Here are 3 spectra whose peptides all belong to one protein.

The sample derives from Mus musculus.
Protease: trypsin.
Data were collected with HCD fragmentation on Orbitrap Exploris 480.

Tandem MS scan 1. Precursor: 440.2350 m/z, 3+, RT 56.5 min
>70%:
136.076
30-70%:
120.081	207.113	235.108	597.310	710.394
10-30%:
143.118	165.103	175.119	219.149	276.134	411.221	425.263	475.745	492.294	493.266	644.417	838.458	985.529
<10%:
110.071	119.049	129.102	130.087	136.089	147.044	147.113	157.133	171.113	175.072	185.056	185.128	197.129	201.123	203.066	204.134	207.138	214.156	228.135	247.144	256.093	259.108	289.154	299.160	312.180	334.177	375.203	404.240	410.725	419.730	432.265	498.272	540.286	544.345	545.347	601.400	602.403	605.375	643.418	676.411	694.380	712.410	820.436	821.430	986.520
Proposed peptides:
1) YAVFQLGDLHR - 99%
Annotation:
175.119	y1
312.180	y2
425.263	y3
540.286	y4
597.310	y5
299.160	y5++
710.394	y6
838.458	y7
419.730	y7++
985.529	y8
493.266	y8++
235.108	b2
334.177	b3
820.436	y7-H2O
821.430	y7-NH3
410.725	y7-H2O++
411.221	y7-NH3++
207.113	a2
143.118	internal AV-CO
171.113	internal AV
219.149	internal VF-CO
247.144	internal VF
276.134	internal FQ
375.203	internal VFQ
110.071	immonium H
120.081	immonium F
136.076	immonium Y

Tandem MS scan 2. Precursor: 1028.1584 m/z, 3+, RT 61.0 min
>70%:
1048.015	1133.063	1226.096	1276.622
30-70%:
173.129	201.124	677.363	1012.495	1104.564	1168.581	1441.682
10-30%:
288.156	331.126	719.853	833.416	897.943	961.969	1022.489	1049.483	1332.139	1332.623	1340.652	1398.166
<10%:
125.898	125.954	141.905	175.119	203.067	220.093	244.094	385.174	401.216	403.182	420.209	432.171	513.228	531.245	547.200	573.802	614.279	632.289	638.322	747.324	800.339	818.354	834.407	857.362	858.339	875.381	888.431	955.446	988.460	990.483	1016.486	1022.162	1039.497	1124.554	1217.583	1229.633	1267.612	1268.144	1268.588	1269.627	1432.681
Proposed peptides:
1) SLSN(+0.98)QTDAGLATQENLYERPTDYLPER - 99%
Annotation:
175.119	y1
401.216	y3
677.363	y5
990.483	y8
573.802	y9++
638.322	y10++
719.853	y11++
833.416	y13++
897.943	y14++
961.969	y15++
1012.495	y16++
1048.015	y17++
1104.564	y18++
1133.063	y19++
1168.581	y20++
1226.096	y21++
1276.622	y22++
1340.652	y23++
1398.166	y24++
1441.682	y25++
201.124	b2
288.156	b3
403.182	b4
531.245	b5
632.289	b6
747.324	b7
818.354	b8
875.381	b9
988.460	b10
1039.497	y17-NH3++
1124.554	y19-NH3++
1217.583	y21-NH3++
1267.612	y22-H2O++
1332.139	y23-NH3++
1432.681	y25-H2O++
385.174	b4-H2O
513.228	b5-H2O
614.279	b6-H2O
800.339	b8-H2O
857.362	b9-H2O
1332.623	b24-H2O++
173.129	a2
1022.162	p-H2O+++
1022.489	p-NH3+++
203.067	internal SN(+0.98)
244.094	internal N(+0.98)Q
331.126	internal SN(+0.98)Q
432.171	internal SN(+0.98)QT

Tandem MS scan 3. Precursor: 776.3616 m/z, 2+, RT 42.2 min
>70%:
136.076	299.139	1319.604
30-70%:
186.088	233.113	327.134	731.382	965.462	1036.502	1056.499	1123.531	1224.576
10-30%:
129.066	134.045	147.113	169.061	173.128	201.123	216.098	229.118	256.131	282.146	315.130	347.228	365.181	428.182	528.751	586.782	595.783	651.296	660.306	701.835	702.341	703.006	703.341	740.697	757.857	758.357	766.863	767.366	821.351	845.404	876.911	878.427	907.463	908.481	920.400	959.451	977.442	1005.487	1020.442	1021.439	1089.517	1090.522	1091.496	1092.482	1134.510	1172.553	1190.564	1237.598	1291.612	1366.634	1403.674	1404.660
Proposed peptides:
1) GQEFLRPCGTTEVD - 99%
Annotation:
134.045	y1
233.113	y2
977.442	y9
1090.522	y10
1237.598	y11
1366.634	y12
186.088	b2
315.130	b3
731.382	b6
1089.517	b10
1190.564	b11
595.783	b11++
1319.604	b12
660.306	b12++
169.061	b2-NH3
1172.553	b11-H2O
586.782	b11-H2O++
651.296	b12-H2O++
1291.612	a12

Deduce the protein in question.
Prolyl 4-hydroxylase subunit alpha-2 (P4ha2, Q60716).

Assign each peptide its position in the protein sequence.
YAVFQLGDLHR (217-227), SLSNQTDAGLATQENLYERPTDYLPER (263-289), GQEFLRPCGTTEVD (524-537).

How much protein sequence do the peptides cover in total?
52 of 537 residues; coverage 10%.